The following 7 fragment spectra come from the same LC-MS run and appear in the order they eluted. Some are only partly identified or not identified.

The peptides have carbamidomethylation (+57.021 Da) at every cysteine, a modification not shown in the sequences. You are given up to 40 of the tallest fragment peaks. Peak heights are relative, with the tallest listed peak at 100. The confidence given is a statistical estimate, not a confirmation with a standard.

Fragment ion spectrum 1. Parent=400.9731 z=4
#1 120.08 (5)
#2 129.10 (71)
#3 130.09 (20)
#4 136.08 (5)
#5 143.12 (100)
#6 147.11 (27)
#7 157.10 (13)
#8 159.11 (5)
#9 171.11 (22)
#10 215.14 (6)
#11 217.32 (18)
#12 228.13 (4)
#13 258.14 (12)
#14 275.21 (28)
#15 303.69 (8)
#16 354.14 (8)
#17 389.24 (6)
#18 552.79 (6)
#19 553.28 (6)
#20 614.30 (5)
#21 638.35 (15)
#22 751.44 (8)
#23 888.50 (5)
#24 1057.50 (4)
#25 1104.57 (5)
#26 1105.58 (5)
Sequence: GIVGAVSEHLTFDKK
Match confidence: 0.99
Molecular formula: C72H117N19O22
Theoretical neutral mass: 1599.8621 Da
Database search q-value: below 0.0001
Marked peaks:
ion	m/z
a2	143.12
y1-18	129.10
y2	275.21
y1	147.11
b2	171.11
y1-17	130.09
y5	638.35
int. VG	157.10
int. AVS	258.14
int. SEH	354.14
y6	751.44
int. LT	215.14
y9^2+	552.79
y9 iso1	1105.58
y9	1104.57
imm F	120.08
y7	888.50
int. VGA	228.13

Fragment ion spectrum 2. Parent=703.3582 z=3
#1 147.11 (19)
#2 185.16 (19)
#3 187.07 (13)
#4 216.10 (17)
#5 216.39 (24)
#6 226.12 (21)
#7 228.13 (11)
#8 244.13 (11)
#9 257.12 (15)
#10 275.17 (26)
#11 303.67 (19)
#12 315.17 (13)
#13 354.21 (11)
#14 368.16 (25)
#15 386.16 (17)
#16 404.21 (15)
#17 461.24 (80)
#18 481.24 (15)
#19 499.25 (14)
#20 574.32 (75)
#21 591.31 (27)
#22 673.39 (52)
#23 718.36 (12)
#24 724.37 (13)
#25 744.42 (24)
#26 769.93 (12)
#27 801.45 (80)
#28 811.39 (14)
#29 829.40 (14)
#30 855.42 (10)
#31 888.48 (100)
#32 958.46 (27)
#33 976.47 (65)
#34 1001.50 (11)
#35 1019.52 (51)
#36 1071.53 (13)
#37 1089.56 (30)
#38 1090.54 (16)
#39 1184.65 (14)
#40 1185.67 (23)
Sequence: EGAQIKDSFIMSGAVIGEGAK
Match confidence: 0.99
Molecular formula: C91H150N24O31S
Theoretical neutral mass: 2107.0620 Da
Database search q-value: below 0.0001
Marked peaks:
ion	m/z
y10	888.48
y9	801.45
y5	461.24
y6	574.32
b9	976.47
y7	673.39
y11	1019.52
b10	1089.56
b9-18	958.46
y3	275.17
b4-18	368.16
y8	744.42
y1	147.11
int. SGA	216.10
int. GAQ	257.12
y4	404.21
b5-18	481.24
b8-18	811.39
b8	829.40
b5	499.25
int. SGAV	315.17
b2	187.07
b7-18	724.37
int. GAV	228.13
int. KD	244.13
y11-18	1001.50

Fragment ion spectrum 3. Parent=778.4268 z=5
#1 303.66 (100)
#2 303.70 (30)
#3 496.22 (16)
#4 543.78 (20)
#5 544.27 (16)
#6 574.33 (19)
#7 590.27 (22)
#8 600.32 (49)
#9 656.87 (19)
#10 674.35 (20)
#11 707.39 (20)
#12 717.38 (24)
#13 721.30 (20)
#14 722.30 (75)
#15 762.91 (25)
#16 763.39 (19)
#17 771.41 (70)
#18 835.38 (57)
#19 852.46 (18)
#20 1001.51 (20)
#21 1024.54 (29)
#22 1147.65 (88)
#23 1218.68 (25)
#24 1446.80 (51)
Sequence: SLQKETAQNILIVGHGATLTASIQTLLGCEPAQLRR
Match confidence: 0.60
Marked peaks:
ion	m/z
y10^2+	600.32
y13-17^2+	762.91
y12^2+	707.39
y9^2+	543.78
y11^2+	656.87

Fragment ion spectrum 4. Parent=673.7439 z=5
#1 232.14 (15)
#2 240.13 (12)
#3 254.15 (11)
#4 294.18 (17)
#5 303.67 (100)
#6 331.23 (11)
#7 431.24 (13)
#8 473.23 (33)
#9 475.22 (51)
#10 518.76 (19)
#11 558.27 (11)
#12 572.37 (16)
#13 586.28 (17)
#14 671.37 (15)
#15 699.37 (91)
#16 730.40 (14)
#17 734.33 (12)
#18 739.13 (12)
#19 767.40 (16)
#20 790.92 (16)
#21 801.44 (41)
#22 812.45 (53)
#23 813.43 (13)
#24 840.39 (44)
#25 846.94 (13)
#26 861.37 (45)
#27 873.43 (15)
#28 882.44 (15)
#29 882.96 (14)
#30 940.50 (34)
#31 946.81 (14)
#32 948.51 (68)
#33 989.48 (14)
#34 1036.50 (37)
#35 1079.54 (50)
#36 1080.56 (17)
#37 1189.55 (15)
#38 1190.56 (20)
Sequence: EAVLDSSTHIVRLEVEAAAALAEKADEDHFK
Match confidence: 0.60
Marked peaks:
ion	m/z
y7	861.37
b27^3+	940.50
y10 iso1	1190.56
y2	294.18
y10-18^2+	586.28
b14-17^2+	767.40
y10	1189.55
y8	989.48
y3	431.24

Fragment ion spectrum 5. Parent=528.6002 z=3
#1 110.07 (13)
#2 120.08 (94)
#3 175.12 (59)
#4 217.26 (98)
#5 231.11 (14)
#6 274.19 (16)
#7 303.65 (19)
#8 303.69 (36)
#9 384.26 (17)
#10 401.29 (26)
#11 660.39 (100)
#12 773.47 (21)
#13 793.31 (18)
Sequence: EFSFDNALMQLIR
Match confidence: 0.90
Molecular formula: C71H110N18O21S
Theoretical neutral mass: 1582.7814 Da
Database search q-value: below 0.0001
Marked peaks:
ion	m/z
y5	660.39
imm F	120.08
y1	175.12
y3	401.29
y6	773.47
b7-18	793.31
y3-17	384.26

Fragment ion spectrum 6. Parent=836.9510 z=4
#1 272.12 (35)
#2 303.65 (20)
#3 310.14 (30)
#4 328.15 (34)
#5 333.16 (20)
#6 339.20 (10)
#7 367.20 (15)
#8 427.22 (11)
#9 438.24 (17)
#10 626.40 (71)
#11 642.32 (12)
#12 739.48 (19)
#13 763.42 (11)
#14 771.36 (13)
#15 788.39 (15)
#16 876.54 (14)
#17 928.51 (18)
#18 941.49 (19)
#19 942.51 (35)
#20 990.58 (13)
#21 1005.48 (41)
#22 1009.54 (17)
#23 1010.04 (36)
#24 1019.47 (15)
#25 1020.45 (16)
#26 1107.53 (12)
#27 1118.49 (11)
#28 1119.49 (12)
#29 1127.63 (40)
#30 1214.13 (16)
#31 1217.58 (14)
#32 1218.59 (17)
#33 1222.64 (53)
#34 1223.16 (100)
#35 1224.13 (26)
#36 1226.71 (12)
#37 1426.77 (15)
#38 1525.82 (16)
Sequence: EAALAANFIPETVYDTLVEAVHNHLPLLQR
Match confidence: 0.90
Molecular formula: C152H238N40O45
Theoretical neutral mass: 3343.7565 Da
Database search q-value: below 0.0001
Marked peaks:
ion	m/z
y5	626.40
y21^2+	1222.64
y9	1127.63
y17^2+ iso1	1010.04
b3	272.12
int. PET	328.15
int. PET-18	310.14
int. ANF	333.16
y6	739.48
y17^2+	1009.54
b5-18	438.24
y21-17^2+	1214.13
b8	788.39
b4-18	367.20
y12	1426.77
y7	876.54
y8	990.58
b8-17	771.36
y10	1226.71
y13^2+	763.42

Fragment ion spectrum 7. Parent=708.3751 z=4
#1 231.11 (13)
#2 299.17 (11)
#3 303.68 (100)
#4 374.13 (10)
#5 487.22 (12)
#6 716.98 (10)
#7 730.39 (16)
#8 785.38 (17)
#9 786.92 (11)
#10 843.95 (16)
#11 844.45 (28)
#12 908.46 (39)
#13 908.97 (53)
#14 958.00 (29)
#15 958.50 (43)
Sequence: EFDLLNALVENINQVMTREELLAR
Match confidence: 0.60
Marked peaks:
ion	m/z
y15^2+ iso1	908.97
y16^2+ iso1	958.50
y15^2+	908.46
y16^2+	958.00
y14^2+ iso1	844.45
b7-18	785.38
y12^2+	730.39
y14^2+	843.95
int. LNA	299.17
y13^2+	786.92
b3-18	374.13

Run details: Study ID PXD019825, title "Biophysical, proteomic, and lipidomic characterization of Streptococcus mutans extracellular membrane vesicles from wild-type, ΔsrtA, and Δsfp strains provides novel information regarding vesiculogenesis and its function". Organism(s): Streptococcus mutans serotype C. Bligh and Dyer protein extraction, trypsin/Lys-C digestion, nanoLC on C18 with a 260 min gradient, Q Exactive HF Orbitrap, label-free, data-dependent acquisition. Sample conditions: material: cytoplasmic membrane; medium: Terleckyj defined medium; genotype: wild type. The proteins underwent trypsin digestion. Instrument used: Q Exactive HF.